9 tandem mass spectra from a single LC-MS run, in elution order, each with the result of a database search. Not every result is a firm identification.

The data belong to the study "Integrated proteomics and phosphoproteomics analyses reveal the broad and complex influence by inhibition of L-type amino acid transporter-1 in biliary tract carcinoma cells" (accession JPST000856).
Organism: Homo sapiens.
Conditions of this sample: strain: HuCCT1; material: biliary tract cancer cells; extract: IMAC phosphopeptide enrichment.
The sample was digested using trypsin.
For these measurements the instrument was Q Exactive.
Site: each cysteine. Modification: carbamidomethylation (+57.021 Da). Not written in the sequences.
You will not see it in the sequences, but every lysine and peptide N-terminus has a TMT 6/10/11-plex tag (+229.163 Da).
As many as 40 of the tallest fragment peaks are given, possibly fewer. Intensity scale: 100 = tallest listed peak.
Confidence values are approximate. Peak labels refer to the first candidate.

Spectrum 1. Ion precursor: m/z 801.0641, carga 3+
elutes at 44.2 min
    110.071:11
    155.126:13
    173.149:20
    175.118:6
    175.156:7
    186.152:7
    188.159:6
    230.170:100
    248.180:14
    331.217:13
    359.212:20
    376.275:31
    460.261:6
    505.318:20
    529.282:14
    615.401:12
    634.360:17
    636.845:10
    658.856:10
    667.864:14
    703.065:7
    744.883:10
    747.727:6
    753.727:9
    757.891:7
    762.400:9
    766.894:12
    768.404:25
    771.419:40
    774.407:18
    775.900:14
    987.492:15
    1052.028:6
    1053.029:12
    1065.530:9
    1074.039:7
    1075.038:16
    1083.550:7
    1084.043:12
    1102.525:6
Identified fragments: 110.071 [H immonium]; 230.170 [cleaved tag]; 331.217 [a1]; 359.212 [b1]; 376.275 [y1]; 460.261 [b2]; 505.318 [y2]; 529.282 [b3-H3PO4]; 634.360 [y3]; 658.856 [b8-H3PO4 2+]; 766.894 [b10-H3PO4 2+]; 768.404 [parent-H3PO4 3+]; 771.419 [y4]; 987.492 [y6]; 1102.525 [y7]
Call: ETS[Phospho]VSKEDTDHEEK (0.60); or ETSVS[Phospho]KEDTDHEEK (0.35)
From protein: PC4 and SFRS1-interacting protein (PSIP1, O75475)
Measured neutral mass: 2400.170 Da

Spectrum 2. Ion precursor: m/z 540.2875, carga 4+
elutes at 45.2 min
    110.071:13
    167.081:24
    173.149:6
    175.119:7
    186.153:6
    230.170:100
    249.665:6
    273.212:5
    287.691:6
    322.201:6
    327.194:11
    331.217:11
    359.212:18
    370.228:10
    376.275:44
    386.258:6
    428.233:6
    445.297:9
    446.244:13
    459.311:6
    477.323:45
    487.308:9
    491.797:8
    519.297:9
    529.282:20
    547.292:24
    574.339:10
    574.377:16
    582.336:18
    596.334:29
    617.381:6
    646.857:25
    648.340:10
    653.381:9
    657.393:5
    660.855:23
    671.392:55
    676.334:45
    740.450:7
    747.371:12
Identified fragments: 230.170 [cleaved tag]; 287.691 [y3 2+]; 322.201 [y4-H3PO4 2+]; 331.217 [a1]; 359.212 [b1]; 376.275 [y1]; 428.233 [b2-H2O]; 445.297 [internal SK]; 446.244 [b2]; 459.311 [y2-H2O]; 477.323 [y2]; 487.308 [internal KE]; 519.297 [a3]; 529.282 [b3-H2O]; 547.292 [b3]; 574.339 [internal SKE]; 574.377 [y3]; 596.334 [b7 2+]; 648.340 [a4]; 657.393 [y8-H3PO4 2+]; 660.855 [b8 2+]; 671.392 [internal SKEP]; 676.334 [b4]; 740.450 [y5-H3PO4]; 747.371 [b5]
Call: ESTEASKEPS[Phospho]PTK (0.99)
Share of listed intensity explained: 77%
From protein: Protein bicaudal D homolog 1 (BICD1, Q96G01)
Measured neutral mass: 2157.121 Da

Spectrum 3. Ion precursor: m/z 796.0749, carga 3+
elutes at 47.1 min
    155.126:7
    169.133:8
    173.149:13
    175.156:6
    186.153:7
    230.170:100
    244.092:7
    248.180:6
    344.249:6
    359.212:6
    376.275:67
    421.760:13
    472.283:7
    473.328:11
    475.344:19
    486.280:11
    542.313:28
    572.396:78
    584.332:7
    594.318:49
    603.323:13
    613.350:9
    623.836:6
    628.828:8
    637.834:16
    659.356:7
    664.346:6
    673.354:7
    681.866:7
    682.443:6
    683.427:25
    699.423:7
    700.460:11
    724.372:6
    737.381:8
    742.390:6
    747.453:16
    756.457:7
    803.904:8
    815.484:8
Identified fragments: 230.170 [cleaved tag]; 244.092 [internal QD]; 359.212 [b1]; 376.275 [y1]; 421.760 [b4-H3PO4 2+]; 475.344 [y2]; 486.280 [b5-H3PO4 2+]; 572.396 [y3]; 594.318 [b7-H3PO4 2+]; 637.834 [b8-H3PO4 2+]; 659.356 [y10 2+]; 673.354 [b9-H3PO4 2+]; 682.443 [y4-H2O]; 683.427 [y4-NH3]; 700.460 [y4]; 737.381 [b10-H3PO4 2+]; 756.457 [b3-NH3]; 815.484 [y5]
Call: EKGS[Phospho]ETDSAQDQPVK (0.95)
Share of listed intensity explained: 69%
From protein: Glycylpeptide N-tetradecanoyltransferase 1 (NMT1, P30419)
Measured neutral mass: 2385.203 Da

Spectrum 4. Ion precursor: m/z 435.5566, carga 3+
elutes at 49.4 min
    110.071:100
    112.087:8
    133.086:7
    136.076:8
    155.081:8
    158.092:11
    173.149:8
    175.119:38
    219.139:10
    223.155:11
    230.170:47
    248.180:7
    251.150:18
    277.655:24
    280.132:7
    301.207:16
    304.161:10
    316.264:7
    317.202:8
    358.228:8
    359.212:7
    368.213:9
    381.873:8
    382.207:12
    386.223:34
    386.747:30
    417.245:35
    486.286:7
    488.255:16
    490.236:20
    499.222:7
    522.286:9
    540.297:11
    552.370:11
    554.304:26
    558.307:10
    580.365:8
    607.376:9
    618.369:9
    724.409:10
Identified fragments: 110.071 [H immonium]; 112.087 [R-NH3 immonium]; 155.081 [internal PG]; 158.092 [y1-NH3]; 175.119 [y1]; 223.155 [internal IH-CO]; 230.170 [cleaved tag]; 251.150 [internal IH]; 277.655 [y4 2+]; 304.161 [y2]; 317.202 [b1]; 386.223 [b2-H3PO4]; 417.245 [y3]; 540.297 [b4-H3PO4]; 554.304 [y4]; 724.409 [y6]
Call: SS[Phospho]PGIHLER (0.95)
Share of listed intensity explained: 62%
From protein: Mediator of DNA damage checkpoint protein 1 (MDC1, Q14676)
Measured neutral mass: 1303.648 Da

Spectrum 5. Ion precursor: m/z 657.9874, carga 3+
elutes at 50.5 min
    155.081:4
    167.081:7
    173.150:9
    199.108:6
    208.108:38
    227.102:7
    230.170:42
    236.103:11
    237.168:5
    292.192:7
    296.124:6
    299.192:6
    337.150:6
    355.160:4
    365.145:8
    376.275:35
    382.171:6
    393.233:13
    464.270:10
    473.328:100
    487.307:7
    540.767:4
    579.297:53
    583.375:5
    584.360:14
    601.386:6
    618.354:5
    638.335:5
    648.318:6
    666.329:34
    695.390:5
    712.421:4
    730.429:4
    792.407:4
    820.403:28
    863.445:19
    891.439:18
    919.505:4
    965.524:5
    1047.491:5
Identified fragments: 155.081 [internal PG]; 199.108 [internal PE-CO]; 227.102 [internal PE]; 230.170 [cleaved tag]; 237.168 [y2 2+]; 337.150 [internal PEQ-H2O]; 355.160 [internal PEQ]; 376.275 [y1]; 393.233 [b1]; 464.270 [b2]; 473.328 [y2]; 579.297 [b3]; 583.375 [y3-H2O]; 584.360 [y3-NH3]; 601.386 [y3]; 638.335 [a4]; 648.318 [b4-H2O]; 666.329 [b4]; 712.421 [y4-H2O]; 730.429 [y4]; 792.407 [a6]; 820.403 [b6]; 863.445 [a7]; 891.439 [b7]; 1047.491 [b9-H3PO4]
Call: YADSPGASS[Phospho]PEQPK (0.80); or YADSPGAS[Phospho]SPEQPK (0.15)
From protein: ETS-related transcription factor Elf-1 (ELF1, P32519)
Measured neutral mass: 1970.940 Da

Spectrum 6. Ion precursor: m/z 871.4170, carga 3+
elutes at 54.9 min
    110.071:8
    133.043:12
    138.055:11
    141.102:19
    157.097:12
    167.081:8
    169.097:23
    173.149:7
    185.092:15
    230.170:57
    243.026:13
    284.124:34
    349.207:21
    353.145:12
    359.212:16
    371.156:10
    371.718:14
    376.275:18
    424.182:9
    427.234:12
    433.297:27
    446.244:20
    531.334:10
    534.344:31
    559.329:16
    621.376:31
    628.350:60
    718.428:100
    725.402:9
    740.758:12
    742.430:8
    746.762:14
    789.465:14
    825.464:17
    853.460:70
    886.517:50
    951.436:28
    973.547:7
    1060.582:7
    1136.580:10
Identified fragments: 133.043 [C(cam) immonium]; 141.102 [internal PA-CO]; 157.097 [internal SP-CO]; 167.081 [internal SP-H2O]; 169.097 [internal PA]; 185.092 [internal SP]; 230.170 [cleaved tag]; 284.124 [internal PAD]; 359.212 [b1]; 371.156 [internal PADS]; 376.275 [y1]; 433.297 [y2]; 446.244 [b2]; 531.334 [a3]; 534.344 [y3]; 559.329 [b3]; 621.376 [y4]; 628.350 [b4-H3PO4]; 718.428 [y5]; 725.402 [b5-H3PO4]; 789.465 [y6]; 853.460 [b6-H3PO4]; 886.517 [y7]; 951.436 [b6]; 973.547 [y8]; 1060.582 [y9]; 1136.580 [b9-H3PO4]
Call: ESIS[Phospho]PQPADSACSSPAPSTGK (0.99)
Share of listed intensity explained: 82%
From protein: Sentrin-specific protease 6 (SENP6, Q9GZR1)
Measured neutral mass: 2611.229 Da

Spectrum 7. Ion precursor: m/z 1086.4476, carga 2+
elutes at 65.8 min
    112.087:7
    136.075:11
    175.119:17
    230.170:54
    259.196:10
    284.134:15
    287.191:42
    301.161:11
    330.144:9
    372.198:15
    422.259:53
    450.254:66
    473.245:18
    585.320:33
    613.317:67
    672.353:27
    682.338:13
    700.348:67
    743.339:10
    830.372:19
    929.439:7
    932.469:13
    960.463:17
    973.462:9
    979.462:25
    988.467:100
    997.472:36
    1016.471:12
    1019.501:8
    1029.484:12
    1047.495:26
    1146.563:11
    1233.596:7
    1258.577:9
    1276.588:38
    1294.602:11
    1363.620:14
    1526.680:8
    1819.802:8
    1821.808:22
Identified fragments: 112.087 [R-NH3 immonium]; 136.075 [Y immonium]; 175.119 [y1]; 230.170 [cleaved tag]; 259.196 [a1]; 287.191 [b1]; 301.161 [y3-H3PO4]; 372.198 [y4-H3PO4]; 422.259 [a2]; 450.254 [b2]; 473.245 [y5-H3PO4]; 585.320 [a3]; 613.317 [b3]; 672.353 [a4]; 682.338 [b4-H2O]; 700.348 [b4]; 932.469 [a6]; 960.463 [b6]; 1019.501 [a7]; 1029.484 [b7-H2O]; 1047.495 [b7]; 1146.563 [b8]; 1233.596 [b9]
Call: GYYSPYSVSGS[Phospho]GSTAGS[Phospho]R (0.50); or GYYSPYSVSGSGS[Phospho]TAGS[Phospho]R (0.40); or GYYSPYSVS[Phospho]GSGSTAGS[Phospho]R (0.05)
From protein: Plectin (PLEC, Q15149)
Measured neutral mass: 2170.881 Da

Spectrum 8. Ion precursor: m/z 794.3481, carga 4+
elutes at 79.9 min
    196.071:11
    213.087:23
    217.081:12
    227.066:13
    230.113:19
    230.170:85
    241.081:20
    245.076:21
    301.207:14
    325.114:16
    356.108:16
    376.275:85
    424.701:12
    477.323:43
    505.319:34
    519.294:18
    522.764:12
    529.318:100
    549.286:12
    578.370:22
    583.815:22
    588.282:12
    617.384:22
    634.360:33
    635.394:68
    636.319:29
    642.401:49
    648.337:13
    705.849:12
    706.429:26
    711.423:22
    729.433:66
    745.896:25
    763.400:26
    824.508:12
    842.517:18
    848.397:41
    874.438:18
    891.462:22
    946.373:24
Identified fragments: 217.081 [internal ED-CO]; 227.066 [internal ED-H2O]; 230.113 [internal TAG]; 230.170 [cleaved tag]; 245.076 [internal ED]; 301.207 [b1]; 376.275 [y1]; 477.323 [y2]; 529.318 [b3]; 578.370 [y3]; 617.384 [y4-H2O]; 635.394 [y4]; 642.401 [b4]; 706.429 [y5]; 711.423 [b5-H2O]; 729.433 [b5]; 824.508 [b6-H2O]; 842.517 [b6]
Call: ALDISLS[Phospho]S[Phospho]GEEDEGDEEDSTAGTTK (0.35); or ALDISLSS[Phospho]GEEDEGDEEDS[Phospho]TAGTTK (0.20); or ALDISLS[Phospho]SGEEDEGDEEDS[Phospho]TAGTTK (0.15); or ALDISLSS[Phospho]GEEDEGDEEDST[Phospho]AGTTK (0.10); or something unlisted (0.20)
Measured neutral mass: 3173.363 Da

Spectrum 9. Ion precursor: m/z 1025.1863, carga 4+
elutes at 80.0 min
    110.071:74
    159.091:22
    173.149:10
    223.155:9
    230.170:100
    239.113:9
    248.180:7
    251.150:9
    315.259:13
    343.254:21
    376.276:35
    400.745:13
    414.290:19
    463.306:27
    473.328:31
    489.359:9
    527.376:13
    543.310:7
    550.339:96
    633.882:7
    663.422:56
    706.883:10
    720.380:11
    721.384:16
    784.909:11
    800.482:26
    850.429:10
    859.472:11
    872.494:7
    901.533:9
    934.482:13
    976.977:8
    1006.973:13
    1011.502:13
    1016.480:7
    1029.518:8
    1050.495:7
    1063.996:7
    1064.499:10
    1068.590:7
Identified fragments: 110.071 [H immonium]; 159.091 [W immonium]; 223.155 [y2-H2O 2+]; 230.170 [cleaved tag]; 239.113 [internal TH]; 251.150 [internal HL]; 315.259 [a1]; 343.254 [b1]; 376.276 [y1]; 400.745 [y5 2+]; 414.290 [b2]; 463.306 [y2]; 527.376 [b3]; 543.310 [b8 2+]; 550.339 [y3]; 663.422 [y4]; 784.909 [b12 2+]; 800.482 [y5]; 850.429 [b13 2+]; 872.494 [b6]; 901.533 [y6]; 1006.973 [b16-H3PO4 2+]; 1063.996 [b17-H3PO4 2+]; 1064.499 [b17-H3PO4 2+ M+1]; 1068.590 [b8-NH3]
Call: IALESEGRPEEQMES[Phospho]DNCS[Phospho]GGDDDWTHLSSK (0.98)
Share of listed intensity explained: 79%
From protein: Sequestosome-1 (SQSTM1, Q13501)
Measured neutral mass: 4096.716 Da